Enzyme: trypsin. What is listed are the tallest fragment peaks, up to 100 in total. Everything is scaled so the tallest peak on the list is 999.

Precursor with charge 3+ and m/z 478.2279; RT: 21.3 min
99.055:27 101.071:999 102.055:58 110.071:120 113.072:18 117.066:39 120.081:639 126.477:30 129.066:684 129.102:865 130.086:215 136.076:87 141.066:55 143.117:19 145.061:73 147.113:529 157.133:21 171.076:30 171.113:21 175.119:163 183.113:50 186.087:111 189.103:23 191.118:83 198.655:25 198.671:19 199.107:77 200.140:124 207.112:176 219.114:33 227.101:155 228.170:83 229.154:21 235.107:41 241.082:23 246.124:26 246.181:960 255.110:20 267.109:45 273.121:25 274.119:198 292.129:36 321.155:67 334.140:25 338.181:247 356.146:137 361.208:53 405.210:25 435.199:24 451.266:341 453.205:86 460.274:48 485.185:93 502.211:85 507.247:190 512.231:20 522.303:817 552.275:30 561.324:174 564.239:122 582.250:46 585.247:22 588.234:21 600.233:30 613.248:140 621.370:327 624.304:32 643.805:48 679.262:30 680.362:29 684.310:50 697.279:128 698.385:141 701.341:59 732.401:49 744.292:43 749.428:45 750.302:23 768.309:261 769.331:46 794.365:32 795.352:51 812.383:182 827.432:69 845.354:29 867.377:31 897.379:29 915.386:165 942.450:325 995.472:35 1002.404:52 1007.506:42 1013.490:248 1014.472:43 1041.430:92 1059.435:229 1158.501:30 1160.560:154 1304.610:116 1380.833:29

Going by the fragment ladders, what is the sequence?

The precursor appears at m/z 478.2279 with charge 3+; its neutral mass is 1431.662 Da.

y ladder from the C-terminus, baseline water + proton = 19.018:
y1 147.113: +128.095 = K
y2 246.181: +99.068 = V
y3 361.208: +115.027 = maybe D
y4 460.274: +99.066 = V
y5 561.324: +101.050 = T
y6 698.385: +137.061 = H
y7 827.432: +129.047 = E
y8 942.450: +115.018 = D
y9 1013.490: +71.040 = A
y10 1160.560: +147.070 = F
y12 1304.610: +144.050 = maybe G + S; order not shown
MH+ minus the last y ion: 128.06 = maybe Q, or A + G; order not shown

b ladder, starting at 1.007 for a proton, read from the N-terminus:
b? 129.066: +128.059 = maybe Q, or A + G; order not shown
b? 186.087: +57.021 = G
b? 273.121: +87.034 = S

These steps get as far as <128.059>GSFADEHTV<115.027>VK, leaving the gaps open.

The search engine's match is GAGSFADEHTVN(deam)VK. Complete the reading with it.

Gap 128.059 -> GA (128.059)
Gap 115.027 -> N(deam) (115.027)
Calculated mass 1431.663 Da; observed 1431.662 Da.

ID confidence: secure
Peaks accounted for: 147.113 = y1 +K, 246.181 = y2 +V, 361.208 = y3 +N(deam), 460.274 = y4 +V, 561.324 = y5 +T, 698.385 = y6 +H, 827.432 = y7 +E, 942.450 = y8 +D, 1013.490 = y9 +A, 507.247 = y9++, 1160.560 = y10 +F, 624.304 = y11++ +S, 1304.610 = y12 +G, 129.066 = b2 +GA, 186.087 = b3 +G, 273.121 = b4 +S, 129.102 = y1-H2O, 130.086 = y1-NH3, 228.170 = y2-H2O, 229.154 = y2-NH3, 405.210 = y7-H2O++, 995.472 = y9-H2O, 643.805 = y12-H2O++, 255.110 = b4-H2O, 588.234 = b7-H2O, 585.247 = b12-H2O++, 101.071 = a2, 117.066 = int. GS-CO, 145.061 = int. GS, 191.118 = int. FA-CO, 207.112 = int. SF-CO, 219.114 = int. FA, 235.107 = int. SF, 267.109 = int. EH, 274.119 = int. GSF-H2O, 292.129 = int. GSF, 334.140 = int. FAD, 338.181 = int. HTV, 102.055 = immonium E, 110.071 = immonium H, 120.081 = immonium F